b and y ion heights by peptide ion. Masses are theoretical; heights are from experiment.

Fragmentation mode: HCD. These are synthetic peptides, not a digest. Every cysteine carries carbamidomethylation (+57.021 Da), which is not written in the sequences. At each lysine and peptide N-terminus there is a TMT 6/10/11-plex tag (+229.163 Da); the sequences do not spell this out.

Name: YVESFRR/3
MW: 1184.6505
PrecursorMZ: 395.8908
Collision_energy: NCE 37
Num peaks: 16
166.114 1 y2++
175.119 85 y1+
239.648 4 y3++
283.164 45 y4++
331.220 3 y2+
347.685 4 y5++
393.234 100 b1+
397.219 15 y6++
478.288 3 y3+
492.302 49 b2+
506.277 6 b6++
565.320 7 y4+
621.345 28 b3+
694.363 5 y5+
708.377 8 b4+
793.432 5 y6+

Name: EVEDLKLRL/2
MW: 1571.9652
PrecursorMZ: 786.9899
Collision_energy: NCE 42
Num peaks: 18
288.203 15 y2+
359.213 100 b1+
379.776 14 y4++
401.287 13 y3+
436.318 21 y5++
458.281 28 b2+
493.832 7 y6++
586.850 12 b6++
587.324 32 b3+
607.887 16 y8++
702.351 98 b4+
721.443 15 b8++
758.545 42 y4+
815.435 16 b5+
871.629 79 y5+
986.656 19 y6+
1115.699 12 y7+
1214.767 26 y8+

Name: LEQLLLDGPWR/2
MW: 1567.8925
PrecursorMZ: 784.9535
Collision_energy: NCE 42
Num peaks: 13
175.119 21 y1+
343.254 16 b1+
472.297 18 b2+
515.273 100 y4+
600.355 30 b3+
630.299 2 y5+
713.440 26 b4+
826.524 14 b5+
856.468 3 y7+
939.608 3 b6+
1054.635 10 b7+
1111.656 4 b8+
1226.653 2 y10+

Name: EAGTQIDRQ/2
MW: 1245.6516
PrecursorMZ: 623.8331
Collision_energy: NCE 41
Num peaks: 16
147.076 21 y1+
303.178 90 y2+
359.213 45 b1+
418.204 9 y3+
430.250 23 b2+
487.271 27 b3+
531.289 9 y4+
550.799 33 b8++
588.319 53 b4+
659.347 8 y5+
716.378 100 b5+
760.395 23 y6+
817.416 17 y7+
829.462 20 b6+
888.453 51 y8+
944.489 63 b7+

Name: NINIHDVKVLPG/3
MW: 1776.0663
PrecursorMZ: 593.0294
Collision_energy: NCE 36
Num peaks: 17
173.092 21 y2+
286.176 6 y3+
344.213 8 b1+
411.245 17 b5++
457.297 12 b2+
468.759 100 b6++
518.293 19 b7++
571.340 77 b3+
684.424 71 b4+
696.922 21 b8++
742.502 4 y5+
746.456 12 b9++
802.998 4 b10++
821.483 2 b5+
841.571 4 y6+
936.510 4 b6+
956.598 4 y7+

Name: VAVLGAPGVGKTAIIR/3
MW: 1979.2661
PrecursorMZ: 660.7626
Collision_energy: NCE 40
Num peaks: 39
175.119 76 y1+
288.203 9 y2+
329.239 79 b1+
400.276 97 b2+
401.287 16 y3+
465.819 3 y6++
472.324 10 y4+
494.329 11 y7++
499.344 100 b3+
543.863 6 y8++
572.374 4 y9++
573.372 10 y5+
612.428 40 b4+
620.901 94 y10++
656.419 15 y11++
669.450 87 b5+
684.930 33 y12++
704.458 6 b11++
740.487 66 b6+
741.472 57 y13++
754.982 12 b12++
790.500 23 b13++
791.006 29 y14++
826.525 32 y15++
837.540 1 b7+
847.042 11 b14++
894.561 10 b8+
903.584 8 b15++
930.630 3 y6+
987.651 22 y7+
993.629 4 b9+
1050.651 2 b10+
1143.741 12 y9+
1240.794 65 y10+
1311.831 7 y11+
1368.852 30 y12+
1481.937 17 y13+
1581.005 3 y14+
1652.042 3 y15+

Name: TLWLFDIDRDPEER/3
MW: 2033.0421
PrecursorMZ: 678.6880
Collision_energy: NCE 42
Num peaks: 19
175.119 77 y1+
304.162 87 y2+
331.218 36 b1+
401.196 20 y6++
433.204 2 y3+
444.302 47 b2+
458.710 1 y7++
515.252 18 y8++
530.257 100 y4+
630.381 30 b3+
645.284 4 y5+
646.299 2 y10++
695.390 3 b9++
743.465 14 b4+
752.904 7 b10++
865.951 1 b12++
890.534 2 b5+
1005.561 9 b6+
1233.672 1 b8+

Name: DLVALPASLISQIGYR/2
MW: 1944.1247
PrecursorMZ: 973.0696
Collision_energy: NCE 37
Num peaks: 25
175.119 12 y1+
338.182 1 y2+
345.197 52 b1+
395.204 5 y3+
458.281 55 b2+
508.288 4 y4+
557.350 60 b3+
628.387 91 b4+
636.346 3 y5+
723.378 4 y6+
741.471 49 b5+
836.462 4 y7+
909.561 3 b7+
949.547 3 y8+
996.593 4 b8+
1036.579 7 y9+
1107.616 5 y10+
1109.677 4 b9+
1204.668 100 y11+
1222.761 2 b10+
1309.793 1 b11+
1317.753 21 y12+
1388.790 34 y13+
1487.858 16 y14+
1600.942 14 y15+

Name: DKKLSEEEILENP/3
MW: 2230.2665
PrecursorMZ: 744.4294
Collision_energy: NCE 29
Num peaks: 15
116.071 74 y1+
230.114 31 y2+
345.197 6 b1+
359.156 4 y3+
472.240 1 y4+
530.360 1 b3++
586.902 5 b4++
630.418 2 b5++
694.939 9 b6++
759.461 16 b7++
823.982 91 b8++
880.524 96 b9++
937.066 69 b10++
1001.587 100 b11++
1058.609 59 b12++